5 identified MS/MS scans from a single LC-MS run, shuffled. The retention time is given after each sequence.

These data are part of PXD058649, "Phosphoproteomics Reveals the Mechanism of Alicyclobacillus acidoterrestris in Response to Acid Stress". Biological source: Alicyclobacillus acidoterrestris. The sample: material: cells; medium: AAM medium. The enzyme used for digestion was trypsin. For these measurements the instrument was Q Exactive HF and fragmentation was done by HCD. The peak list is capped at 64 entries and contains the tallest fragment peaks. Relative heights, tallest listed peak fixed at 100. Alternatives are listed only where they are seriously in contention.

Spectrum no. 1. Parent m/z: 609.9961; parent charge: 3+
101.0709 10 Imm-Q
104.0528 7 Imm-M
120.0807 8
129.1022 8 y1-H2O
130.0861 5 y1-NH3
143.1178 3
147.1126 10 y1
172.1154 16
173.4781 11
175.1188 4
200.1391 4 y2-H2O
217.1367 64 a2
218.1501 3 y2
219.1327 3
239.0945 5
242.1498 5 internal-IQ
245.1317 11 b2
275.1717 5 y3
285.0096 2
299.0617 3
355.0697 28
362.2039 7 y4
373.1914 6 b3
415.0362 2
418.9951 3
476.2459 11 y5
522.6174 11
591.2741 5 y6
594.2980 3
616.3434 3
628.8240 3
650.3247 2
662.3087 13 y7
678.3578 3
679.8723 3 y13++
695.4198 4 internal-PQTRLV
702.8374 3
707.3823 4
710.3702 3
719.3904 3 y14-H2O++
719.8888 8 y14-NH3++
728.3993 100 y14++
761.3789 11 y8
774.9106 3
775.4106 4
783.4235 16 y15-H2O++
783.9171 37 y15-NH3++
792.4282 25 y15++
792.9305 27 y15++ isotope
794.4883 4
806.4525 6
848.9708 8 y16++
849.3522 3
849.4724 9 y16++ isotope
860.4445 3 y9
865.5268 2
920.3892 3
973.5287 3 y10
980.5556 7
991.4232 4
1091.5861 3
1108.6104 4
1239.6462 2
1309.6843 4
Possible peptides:
#1 MIQPQTRLVVADNSGAK (0.99)
RT (min): 30.3

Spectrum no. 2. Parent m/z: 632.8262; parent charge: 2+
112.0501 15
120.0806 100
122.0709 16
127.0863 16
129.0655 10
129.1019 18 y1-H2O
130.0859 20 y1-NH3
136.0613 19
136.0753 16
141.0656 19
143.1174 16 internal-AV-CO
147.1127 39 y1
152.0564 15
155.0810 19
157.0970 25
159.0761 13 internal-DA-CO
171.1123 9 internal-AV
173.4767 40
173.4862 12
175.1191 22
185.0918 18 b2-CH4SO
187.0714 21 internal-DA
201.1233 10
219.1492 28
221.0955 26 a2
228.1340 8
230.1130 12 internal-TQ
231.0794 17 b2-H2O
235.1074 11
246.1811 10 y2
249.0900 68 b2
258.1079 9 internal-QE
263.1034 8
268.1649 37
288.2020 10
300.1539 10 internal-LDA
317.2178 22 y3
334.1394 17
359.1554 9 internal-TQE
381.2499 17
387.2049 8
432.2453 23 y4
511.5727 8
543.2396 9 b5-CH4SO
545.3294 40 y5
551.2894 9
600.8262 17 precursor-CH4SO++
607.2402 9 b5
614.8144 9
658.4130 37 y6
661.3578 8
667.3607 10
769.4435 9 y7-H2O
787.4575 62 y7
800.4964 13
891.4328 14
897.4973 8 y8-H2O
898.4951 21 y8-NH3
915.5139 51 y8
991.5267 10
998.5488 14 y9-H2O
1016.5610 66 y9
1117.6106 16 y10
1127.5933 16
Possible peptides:
#1 M[Oxidation]TTQEILDAVK (0.99)
RT (min): 37.5

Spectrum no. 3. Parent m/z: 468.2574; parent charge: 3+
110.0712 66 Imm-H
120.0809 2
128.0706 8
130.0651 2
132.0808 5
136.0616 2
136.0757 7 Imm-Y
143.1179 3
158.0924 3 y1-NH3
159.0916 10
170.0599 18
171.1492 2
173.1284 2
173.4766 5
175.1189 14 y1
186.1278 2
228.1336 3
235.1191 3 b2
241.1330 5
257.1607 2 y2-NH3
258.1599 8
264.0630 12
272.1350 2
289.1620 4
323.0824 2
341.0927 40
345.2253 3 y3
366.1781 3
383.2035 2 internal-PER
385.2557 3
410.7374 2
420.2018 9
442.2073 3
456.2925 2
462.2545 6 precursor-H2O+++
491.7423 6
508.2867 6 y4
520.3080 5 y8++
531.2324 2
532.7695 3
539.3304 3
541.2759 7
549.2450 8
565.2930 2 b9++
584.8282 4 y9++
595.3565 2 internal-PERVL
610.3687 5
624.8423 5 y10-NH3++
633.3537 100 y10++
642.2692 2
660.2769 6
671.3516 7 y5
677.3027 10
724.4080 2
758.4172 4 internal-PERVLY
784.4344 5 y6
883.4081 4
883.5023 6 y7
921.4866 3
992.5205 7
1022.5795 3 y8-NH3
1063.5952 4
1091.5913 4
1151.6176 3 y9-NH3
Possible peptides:
#1 HPERVLYYAVR (0.99)
RT (min): 27.5

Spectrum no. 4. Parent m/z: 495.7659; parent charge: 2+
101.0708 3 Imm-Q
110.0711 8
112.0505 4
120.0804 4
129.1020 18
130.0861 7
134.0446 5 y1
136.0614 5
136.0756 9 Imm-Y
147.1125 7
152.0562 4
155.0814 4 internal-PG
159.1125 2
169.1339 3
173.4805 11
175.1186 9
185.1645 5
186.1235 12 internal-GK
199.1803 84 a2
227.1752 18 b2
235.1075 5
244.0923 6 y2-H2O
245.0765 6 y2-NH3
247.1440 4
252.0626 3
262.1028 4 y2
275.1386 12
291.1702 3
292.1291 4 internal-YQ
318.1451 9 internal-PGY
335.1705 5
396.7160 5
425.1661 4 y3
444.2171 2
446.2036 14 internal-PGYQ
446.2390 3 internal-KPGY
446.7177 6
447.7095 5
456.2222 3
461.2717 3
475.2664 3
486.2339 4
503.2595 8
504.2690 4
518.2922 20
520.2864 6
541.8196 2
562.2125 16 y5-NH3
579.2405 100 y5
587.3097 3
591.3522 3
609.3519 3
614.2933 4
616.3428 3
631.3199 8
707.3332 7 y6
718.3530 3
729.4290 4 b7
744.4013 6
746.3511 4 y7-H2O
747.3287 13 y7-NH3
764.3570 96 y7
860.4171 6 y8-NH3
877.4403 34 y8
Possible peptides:
#1 LLGKPGYQD (0.99)
RT (min): 24.2

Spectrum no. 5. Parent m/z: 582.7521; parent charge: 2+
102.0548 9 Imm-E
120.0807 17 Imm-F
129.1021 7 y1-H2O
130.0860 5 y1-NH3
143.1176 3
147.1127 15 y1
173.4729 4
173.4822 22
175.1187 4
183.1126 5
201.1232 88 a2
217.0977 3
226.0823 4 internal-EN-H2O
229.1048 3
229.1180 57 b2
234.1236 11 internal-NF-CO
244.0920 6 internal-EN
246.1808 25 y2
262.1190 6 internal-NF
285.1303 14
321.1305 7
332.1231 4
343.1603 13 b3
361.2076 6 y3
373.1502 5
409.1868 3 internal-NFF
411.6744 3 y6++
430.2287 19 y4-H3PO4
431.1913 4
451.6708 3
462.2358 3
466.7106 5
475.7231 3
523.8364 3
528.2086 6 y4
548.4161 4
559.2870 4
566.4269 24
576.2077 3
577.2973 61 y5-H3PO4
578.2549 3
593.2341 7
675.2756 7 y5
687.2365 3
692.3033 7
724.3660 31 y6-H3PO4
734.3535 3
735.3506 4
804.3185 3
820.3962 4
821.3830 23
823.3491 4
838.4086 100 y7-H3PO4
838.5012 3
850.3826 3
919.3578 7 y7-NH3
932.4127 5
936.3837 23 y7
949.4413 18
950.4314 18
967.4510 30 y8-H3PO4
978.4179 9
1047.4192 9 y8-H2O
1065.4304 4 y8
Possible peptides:
#1 VENFFS[Phospho]DVK (0.99)
RT (min): 46.7